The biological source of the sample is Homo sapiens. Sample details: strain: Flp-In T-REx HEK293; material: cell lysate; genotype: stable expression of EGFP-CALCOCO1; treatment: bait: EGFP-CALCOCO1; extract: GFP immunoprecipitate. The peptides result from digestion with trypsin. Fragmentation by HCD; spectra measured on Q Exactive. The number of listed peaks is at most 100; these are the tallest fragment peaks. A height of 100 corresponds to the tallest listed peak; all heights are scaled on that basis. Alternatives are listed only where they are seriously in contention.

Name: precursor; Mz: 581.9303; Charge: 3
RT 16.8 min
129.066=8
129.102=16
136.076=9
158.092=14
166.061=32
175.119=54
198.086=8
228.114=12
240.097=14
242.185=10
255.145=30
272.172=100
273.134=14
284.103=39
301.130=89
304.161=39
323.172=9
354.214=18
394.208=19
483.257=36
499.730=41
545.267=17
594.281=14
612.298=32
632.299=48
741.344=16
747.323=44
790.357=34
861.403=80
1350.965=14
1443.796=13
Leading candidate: (+26.02)-KGAAEEEQQDSGSEPR
Estimated probability: 0.85
Modifications: an acetaldehyde adduct on the N-terminus | Theoretical neutral mass: 1742.7707 Da | Precursor mass error: -1.0 ppm | Share of listed intensity explained: 47% | Backbone bonds with an ion: 9 of 15 | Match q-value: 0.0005 | Taxon: Homo sapiens | Order not fixed by the main ion series: K1-A4, G12-E14
Assignments:
129.066,int GA
158.092,y1-NH3
175.119,y1
255.145,y2-NH3
272.172,y2
273.134,y5 2+
354.214,b4
483.257,b5
545.267,y5
612.298,b6
632.299,y6
741.344,b7
747.323,y7